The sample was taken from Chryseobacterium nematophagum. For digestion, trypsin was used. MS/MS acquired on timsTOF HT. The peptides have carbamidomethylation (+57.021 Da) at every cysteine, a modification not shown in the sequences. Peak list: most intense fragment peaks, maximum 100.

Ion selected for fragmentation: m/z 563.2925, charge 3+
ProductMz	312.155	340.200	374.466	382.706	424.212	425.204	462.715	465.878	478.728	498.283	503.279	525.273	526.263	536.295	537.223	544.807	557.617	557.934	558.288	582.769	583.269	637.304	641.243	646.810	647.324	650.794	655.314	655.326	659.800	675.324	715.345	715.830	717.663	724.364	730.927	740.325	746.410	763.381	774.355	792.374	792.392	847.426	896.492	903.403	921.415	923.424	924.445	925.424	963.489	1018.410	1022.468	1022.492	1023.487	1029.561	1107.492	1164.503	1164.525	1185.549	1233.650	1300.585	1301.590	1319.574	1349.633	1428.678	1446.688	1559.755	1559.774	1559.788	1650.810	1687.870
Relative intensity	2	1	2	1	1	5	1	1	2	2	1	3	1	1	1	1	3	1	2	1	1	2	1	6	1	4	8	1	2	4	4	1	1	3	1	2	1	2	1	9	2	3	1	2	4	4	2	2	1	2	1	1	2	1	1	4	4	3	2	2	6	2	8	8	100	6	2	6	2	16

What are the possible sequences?
1) KLPGKGWEHMVYDK | 0.99

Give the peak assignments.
[(425.20, "y3+"), (655.31, "y5+"), (792.37, "y6+"), (921.42, "y7+"), (1107.49, "y8+"), (1164.53, "y9+"), (646.81, "y10++"), (1349.63, "y11+"), (675.32, "y11++"), (1446.69, "y12+"), (1559.77, "y13+"), (637.30, "y5-H2O+"), (774.36, "y6-H2O+"), (903.40, "y7-H2O+"), (1428.68, "y12-H2O+"), (557.62, "precursor-NH3+++"), (1687.87, "precursor+"), (340.20, "internal PGKG"), (655.33, "internal PGKGWE")]

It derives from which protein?
RHS repeat-associated core domain-containing protein (D1631_08675, A0A3M7TFX6), residues 421 to 434; the same sequence is also encoded elsewhere (other genes: 9).

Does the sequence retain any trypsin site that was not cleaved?
The number of missed sites is 2: after K1 and K5.